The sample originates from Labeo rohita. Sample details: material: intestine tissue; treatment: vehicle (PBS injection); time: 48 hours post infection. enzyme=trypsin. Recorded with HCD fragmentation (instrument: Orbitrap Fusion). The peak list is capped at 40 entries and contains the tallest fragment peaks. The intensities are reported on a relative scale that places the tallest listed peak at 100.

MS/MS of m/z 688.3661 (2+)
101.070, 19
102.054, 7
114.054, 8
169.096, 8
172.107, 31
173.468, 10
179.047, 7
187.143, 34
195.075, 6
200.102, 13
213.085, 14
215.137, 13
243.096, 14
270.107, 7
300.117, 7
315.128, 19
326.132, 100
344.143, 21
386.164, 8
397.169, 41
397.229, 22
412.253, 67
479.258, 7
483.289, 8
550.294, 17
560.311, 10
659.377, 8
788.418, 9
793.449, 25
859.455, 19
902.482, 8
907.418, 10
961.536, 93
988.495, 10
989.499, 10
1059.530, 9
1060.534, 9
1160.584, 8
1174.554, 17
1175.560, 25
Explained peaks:
102.054  imm. E
114.054  b_1
169.096  internal AP
243.096  b_2
326.132  b_3-H2O
344.143  b_3
397.169  b_4-H2O
397.229  y_9^2+
412.253  y_4
479.258  internal PAPAAA
483.289  y_5
793.449  y_9
961.536  y_11
ID: [Acetyl]-AETAPAPAAAAPPAK
Confidence: 99%
Alternatives: none found
Formula: C61H98N16O20
Share of listed intensity explained: 54%
Backbone bonds with an ion: 7 of 14
Neutral mass: 1374.718 Da
Order taken from the database: P5-A6, P7-A10, P12-K15